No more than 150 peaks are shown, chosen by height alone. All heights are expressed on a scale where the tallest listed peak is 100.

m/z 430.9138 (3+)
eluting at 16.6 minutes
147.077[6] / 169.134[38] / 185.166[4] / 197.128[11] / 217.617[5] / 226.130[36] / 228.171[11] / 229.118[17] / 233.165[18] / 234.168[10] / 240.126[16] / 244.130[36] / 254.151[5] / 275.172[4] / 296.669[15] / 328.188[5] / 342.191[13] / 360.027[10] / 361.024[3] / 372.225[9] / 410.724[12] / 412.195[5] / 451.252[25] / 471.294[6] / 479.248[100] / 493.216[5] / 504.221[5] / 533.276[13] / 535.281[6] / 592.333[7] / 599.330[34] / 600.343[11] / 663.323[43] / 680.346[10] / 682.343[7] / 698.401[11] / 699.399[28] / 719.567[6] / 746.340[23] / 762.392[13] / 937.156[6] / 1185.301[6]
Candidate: RGQHIVEVKPQ
Estimated probability: 0.99
Lower-ranked matches: none
Molecular formula: C56H95N19O16 | Matched intensity: 48% | Cleavages seen: 8 of 10 | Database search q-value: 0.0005 | Peptide ends: one end was not made by the enzyme | Residues the ladder does not order: R1-Q3
Assignments:
- y1+, 147.077
- internal VK, 228.171
- internal VE, 229.118
- b4++, 240.126
- y2+, 244.130
- b5++, 296.669
- internal VEV, 328.188
- b3+, 342.191
- y3+, 372.225
- b7++, 410.724
- b8-H2O++, 451.252
- y4+, 471.294
- b4+, 479.248
- b5+, 592.333
- y5+, 600.343
- y6+, 699.399

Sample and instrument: This sample is of Arabidopsis thaliana origin. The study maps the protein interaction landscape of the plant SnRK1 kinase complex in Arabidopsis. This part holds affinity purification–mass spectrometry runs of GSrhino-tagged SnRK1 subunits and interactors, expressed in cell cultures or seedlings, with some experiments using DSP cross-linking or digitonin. The protein sample was treated with trypsin for digestion.